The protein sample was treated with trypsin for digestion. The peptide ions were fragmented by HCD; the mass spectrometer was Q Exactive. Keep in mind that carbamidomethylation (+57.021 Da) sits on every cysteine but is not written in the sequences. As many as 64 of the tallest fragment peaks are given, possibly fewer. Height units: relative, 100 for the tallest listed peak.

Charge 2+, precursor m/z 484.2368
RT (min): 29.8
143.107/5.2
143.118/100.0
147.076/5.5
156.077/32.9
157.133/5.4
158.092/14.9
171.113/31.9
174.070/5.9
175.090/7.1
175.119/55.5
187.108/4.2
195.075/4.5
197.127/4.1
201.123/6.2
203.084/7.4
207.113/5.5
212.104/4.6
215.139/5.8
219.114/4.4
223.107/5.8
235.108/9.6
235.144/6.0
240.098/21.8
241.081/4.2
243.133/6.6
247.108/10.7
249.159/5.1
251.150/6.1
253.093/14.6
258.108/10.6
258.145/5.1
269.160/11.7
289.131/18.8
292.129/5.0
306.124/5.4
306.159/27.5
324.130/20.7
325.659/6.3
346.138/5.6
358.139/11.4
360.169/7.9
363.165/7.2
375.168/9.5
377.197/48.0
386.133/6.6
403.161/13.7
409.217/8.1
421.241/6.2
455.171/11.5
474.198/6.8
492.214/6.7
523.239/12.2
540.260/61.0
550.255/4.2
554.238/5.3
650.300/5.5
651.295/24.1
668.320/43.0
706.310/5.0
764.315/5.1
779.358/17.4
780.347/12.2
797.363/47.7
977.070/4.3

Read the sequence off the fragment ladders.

The uncharged mass of the precursor at m/z 484.2368 (2+) is 966.459 Da.

y ions: C-terminus first, starting mass water plus a proton (19.018):
y1 175.119: +156.101 = R
y2 306.159: +131.040 = M
y3 377.197: +71.038 = A
y4 540.260: +163.063 = Y
y5 668.320: +128.060 = Q
y6 797.363: +129.043 = E
Step from the last y ion to MH+: 170.10 = possibly A + V, or G + L/I (order not shown)

Result: {170.10}EQYAMR, incomplete where a mass is shown.

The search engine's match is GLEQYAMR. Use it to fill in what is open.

- GL: calculated 170.106, observed 170.10
Whole peptide: calculated 966.459 Da, measured 966.459.

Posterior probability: 99%
Explained peaks: a2 143.118, y1-NH3 158.092, b2 171.113, internal AM-CO 175.090, y1 175.119, internal AM 203.084, internal YA-CO 207.113, internal LE-CO 215.139, internal YA 235.108, internal EQ-H2O 240.098, internal LE 243.133, internal EQ 258.108, y2-NH3 289.131, internal QY 292.129, y2 306.159, y3-NH3 360.169, internal QYA 363.165, y3 377.197, y4 540.260, y5-NH3 651.295, y5 668.320, y6 797.363